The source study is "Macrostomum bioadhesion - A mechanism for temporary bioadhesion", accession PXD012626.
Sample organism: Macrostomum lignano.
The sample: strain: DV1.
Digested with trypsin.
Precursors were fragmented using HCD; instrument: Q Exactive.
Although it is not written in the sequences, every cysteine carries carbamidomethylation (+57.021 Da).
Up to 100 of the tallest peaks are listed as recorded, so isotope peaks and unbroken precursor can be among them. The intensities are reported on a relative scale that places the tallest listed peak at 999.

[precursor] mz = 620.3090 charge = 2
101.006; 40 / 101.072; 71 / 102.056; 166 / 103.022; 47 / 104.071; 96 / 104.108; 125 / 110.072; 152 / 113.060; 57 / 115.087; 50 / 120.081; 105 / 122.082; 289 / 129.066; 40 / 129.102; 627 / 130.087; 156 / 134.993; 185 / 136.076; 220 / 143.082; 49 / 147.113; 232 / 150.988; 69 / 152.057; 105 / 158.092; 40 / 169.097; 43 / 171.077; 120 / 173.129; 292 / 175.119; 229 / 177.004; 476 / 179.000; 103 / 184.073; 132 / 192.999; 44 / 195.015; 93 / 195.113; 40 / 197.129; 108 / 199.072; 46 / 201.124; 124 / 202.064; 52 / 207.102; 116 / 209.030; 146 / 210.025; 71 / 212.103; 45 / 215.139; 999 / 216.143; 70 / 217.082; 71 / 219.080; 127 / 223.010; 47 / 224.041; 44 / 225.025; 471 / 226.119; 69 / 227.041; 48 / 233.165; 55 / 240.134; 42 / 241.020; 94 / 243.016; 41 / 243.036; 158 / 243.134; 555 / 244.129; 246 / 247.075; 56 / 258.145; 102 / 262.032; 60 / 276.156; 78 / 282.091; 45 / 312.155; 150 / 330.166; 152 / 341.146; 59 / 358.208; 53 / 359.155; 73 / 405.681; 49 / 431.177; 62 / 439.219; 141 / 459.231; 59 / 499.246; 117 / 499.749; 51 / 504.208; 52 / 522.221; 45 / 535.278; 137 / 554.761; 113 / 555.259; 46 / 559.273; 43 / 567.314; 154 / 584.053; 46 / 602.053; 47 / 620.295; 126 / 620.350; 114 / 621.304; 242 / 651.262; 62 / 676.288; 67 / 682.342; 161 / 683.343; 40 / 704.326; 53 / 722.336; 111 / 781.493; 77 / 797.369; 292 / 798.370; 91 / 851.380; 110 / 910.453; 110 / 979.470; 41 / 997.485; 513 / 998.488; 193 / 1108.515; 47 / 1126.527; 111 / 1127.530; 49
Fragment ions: 147.113 y1, 276.156 y2, 439.219 y3, 567.314 y4, 682.342 y5, 797.369 y6, 910.453 y7, 997.485 y8, 499.246 y8++, 1126.527 y9, 243.134 b2, 330.166 b3, 129.102 y1-H2O, 130.087 y1-NH3, 258.145 y2-H2O, 979.470 y8-H2O, 1108.515 y9-H2O, 554.761 y9-H2O++, 312.155 b3-H2O, 215.139 a2, 359.155 internal-DDK, 431.177 internal-SIDD, 522.221 internal-DDKY, 102.056 immonium E, 136.076 immonium Y, 216.143 a2 iso1, 499.749 y8++ iso1, 555.259 y9-H2O++ iso1, 683.343 y5 iso1, 798.370 y6 iso1, 998.488 y8 iso1, 1127.530 y9 iso1
Best hit: LESIDDKYEK (confidence 99%)
Modifications: none
Monoisotopic mass: 1238.6030 Da
Precursor mass error: +0.3 ppm
Share of listed intensity explained: 46%
Bonds covered: 9 of 9
Measured neutral mass: 1238.603 Da